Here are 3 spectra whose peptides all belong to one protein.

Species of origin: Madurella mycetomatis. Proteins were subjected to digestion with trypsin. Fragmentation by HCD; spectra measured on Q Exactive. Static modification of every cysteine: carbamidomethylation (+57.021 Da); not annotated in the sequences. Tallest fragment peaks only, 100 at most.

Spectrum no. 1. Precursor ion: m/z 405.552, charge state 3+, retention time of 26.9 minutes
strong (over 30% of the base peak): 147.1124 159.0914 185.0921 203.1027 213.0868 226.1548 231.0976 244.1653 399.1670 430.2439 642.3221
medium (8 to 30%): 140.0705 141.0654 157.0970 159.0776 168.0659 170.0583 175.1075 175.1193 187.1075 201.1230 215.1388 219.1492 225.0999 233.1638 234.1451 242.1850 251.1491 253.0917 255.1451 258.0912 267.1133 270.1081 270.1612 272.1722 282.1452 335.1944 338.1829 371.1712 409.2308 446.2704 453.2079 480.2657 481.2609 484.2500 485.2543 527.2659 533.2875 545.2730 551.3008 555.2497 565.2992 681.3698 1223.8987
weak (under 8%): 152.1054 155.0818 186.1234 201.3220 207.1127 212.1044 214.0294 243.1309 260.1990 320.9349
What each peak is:
147.1124,y_1+
244.1653,y_2+
430.2439,y_3+
545.2730,y_4+
642.3221,y_5+
203.1027,b_2+
226.1548,y_2-H2O+
207.1127,y_3-NH3++
527.2659,y_4-H2O+
185.0921,b_2-H2O+
175.1075,a_2+
399.1670,internal PDW
159.0914,imm W
Suggested sequence: TTELKPDWPK, very high, 99%

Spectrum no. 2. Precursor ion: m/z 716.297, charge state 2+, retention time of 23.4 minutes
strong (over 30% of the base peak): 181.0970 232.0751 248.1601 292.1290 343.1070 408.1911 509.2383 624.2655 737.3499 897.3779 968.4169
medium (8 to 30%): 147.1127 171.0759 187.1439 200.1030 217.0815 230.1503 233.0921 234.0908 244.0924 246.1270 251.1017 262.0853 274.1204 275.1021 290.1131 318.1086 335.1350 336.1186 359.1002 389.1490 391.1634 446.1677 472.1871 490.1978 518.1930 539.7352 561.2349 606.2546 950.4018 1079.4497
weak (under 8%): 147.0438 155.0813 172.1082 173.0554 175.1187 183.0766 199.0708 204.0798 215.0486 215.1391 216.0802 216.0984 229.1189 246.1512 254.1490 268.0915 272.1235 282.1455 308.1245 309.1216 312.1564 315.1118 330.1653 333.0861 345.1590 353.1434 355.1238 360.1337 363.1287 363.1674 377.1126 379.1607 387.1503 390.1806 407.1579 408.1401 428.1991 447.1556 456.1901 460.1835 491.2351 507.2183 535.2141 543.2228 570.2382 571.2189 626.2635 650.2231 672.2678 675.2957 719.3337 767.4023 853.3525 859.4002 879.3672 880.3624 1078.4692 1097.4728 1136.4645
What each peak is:
147.1127,y_1+
248.1601,y_2+
408.1911,y_3+
509.2383,y_4+
624.2655,y_5+
737.3499,y_6+
897.3779,y_7+
968.4169,y_8+
173.0554,b_2+
336.1186,b_3+
535.2141,b_5+
230.1503,y_2-H2O+
390.1806,y_3-H2O+
391.1634,y_3-NH3+
606.2546,y_5-H2O+
719.3337,y_6-H2O+
879.3672,y_7-H2O+
950.4018,y_8-H2O+
1078.4692,y_9-H2O+
1079.4497,y_9-NH3+
539.7352,y_9-H2O++
318.1086,b_3-H2O+
446.1677,b_4-H2O+
447.1556,b_4-NH3+
518.1930,b_5-NH3+
308.1245,a_3+
507.2183,a_5+
172.1082,internal QA-CO
199.0708,internal DT-H2O
200.1030,internal QA
204.0798,internal AC-CO
217.0815,internal DT
229.1189,internal ID
232.0751,internal AC
234.0908,internal TC-CO
246.1270,internal CI-CO
262.0853,internal TC
274.1204,internal CI
292.1290,internal YQ
312.1564,internal IDT-H2O
330.1653,internal IDT
345.1590,internal ACI
359.1002,internal DTC-H2O
360.1337,internal QAC
363.1674,internal YQA
377.1126,internal DTC
389.1490,internal CID
407.1579,internal DYQ
460.1835,internal ACID
490.1978,internal CIDT
Suggested sequence: GDYQACIDTCTK, very high, 99%

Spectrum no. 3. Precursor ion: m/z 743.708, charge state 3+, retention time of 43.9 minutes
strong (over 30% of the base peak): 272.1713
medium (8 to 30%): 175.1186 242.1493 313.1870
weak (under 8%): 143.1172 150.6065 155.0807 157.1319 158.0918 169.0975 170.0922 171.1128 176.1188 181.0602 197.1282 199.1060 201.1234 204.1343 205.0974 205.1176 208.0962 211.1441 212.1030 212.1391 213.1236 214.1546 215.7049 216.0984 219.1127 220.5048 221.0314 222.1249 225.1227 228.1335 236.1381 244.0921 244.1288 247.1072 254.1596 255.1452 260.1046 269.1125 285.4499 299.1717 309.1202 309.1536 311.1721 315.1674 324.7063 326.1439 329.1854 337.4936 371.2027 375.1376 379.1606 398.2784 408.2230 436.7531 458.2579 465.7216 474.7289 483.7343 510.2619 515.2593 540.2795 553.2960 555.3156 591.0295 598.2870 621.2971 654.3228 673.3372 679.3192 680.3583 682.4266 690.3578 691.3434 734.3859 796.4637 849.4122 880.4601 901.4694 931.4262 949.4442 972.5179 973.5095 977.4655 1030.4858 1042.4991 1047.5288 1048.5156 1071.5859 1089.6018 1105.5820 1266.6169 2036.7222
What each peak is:
175.1186,y_1+
272.1713,y_2+
621.2971,y_5+
734.3859,y_6+
849.4122,y_7+
977.4655,y_8+
242.1493,b_2+
313.1870,b_3+
682.4266,b_6+
796.4637,b_7+
158.0918,y_1-NH3+
254.1596,y_2-H2O+
255.1452,y_2-NH3+
225.1227,b_2-NH3+
214.1546,a_2+
212.1030,internal NP
216.0984,internal QD-CO
244.0921,internal QD
260.1046,internal MQ
326.1439,internal NPN
371.2027,internal KQN
Suggested sequence: LQAIKQNPNNMQDLFSDPR, very high, 99%

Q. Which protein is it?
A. Heat shock protein sti1 (MMYC01_203500, A0A175W6P7).

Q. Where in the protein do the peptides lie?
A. TTELKPDWPK (64-73), LQAIKQNPNNMQDLFSDPR (167-185), GDYQACIDTCTK (308-319).

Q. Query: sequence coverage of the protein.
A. 41 of its 587 residues (7%).